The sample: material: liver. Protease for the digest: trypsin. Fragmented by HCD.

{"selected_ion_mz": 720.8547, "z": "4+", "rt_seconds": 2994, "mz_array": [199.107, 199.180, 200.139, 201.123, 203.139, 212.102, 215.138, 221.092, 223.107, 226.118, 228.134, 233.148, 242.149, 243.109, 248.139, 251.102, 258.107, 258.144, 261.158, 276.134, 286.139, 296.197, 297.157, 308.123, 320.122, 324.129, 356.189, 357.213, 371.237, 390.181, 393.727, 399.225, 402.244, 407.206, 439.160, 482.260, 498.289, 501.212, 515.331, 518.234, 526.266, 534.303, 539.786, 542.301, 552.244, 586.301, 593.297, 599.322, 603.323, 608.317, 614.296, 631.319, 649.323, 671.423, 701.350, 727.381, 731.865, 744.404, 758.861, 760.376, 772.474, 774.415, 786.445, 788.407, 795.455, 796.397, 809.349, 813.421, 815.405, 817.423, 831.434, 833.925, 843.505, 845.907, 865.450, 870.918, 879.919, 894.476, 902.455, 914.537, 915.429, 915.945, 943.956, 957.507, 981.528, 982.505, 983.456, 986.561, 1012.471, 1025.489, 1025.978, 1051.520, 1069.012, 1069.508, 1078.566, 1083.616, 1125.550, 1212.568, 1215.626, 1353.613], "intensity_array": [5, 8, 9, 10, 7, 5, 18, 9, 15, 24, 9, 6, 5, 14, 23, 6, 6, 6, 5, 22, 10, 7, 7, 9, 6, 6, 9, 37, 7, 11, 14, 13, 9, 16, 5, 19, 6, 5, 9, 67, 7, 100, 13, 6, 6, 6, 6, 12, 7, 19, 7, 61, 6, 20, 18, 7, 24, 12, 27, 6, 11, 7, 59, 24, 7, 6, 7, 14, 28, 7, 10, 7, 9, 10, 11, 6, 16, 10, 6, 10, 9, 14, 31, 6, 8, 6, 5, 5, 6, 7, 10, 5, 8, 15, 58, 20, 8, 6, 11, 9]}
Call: [+57.0215]-FANQILSYGAELDADHPGFKDPVYR
Chance of being right: 0.50
Fragment assignments: LS internal at 201.123, YG internal at 221.092, SY-CO internal at 223.107, QI internal at 242.149, NQ internal at 243.109, a2 at 248.139, SY internal at 251.102, GAE internal at 258.107, b2 at 276.134, SYG internal at 308.123, ADH internal at 324.129, b3 at 390.181, DADH internal at 439.160, y8-H2O 2+ at 482.260, b4-NH3 at 501.212, b4 at 518.234, y4 at 534.303, y9 2+ at 539.786, a5 at 603.323, y10 2+ at 608.317, b5-NH3 at 614.296, b5 at 631.319, y5 at 649.323, y12 2+ at 701.350, b6-NH3 at 727.381, b6 at 744.404, y13 2+ at 758.861, b7-H2O at 813.421, y14 2+ at 815.405, b7 at 831.434, y15-H2O 2+ at 870.918, y15 2+ at 879.919, y17 2+ at 943.956, y8 at 981.528, y18 2+ at 1025.489, b9 at 1051.520, y19 2+ at 1069.012, y19 2+ M+1 at 1069.508, y9 at 1078.566, y20 2+ at 1125.550, y10 at 1215.626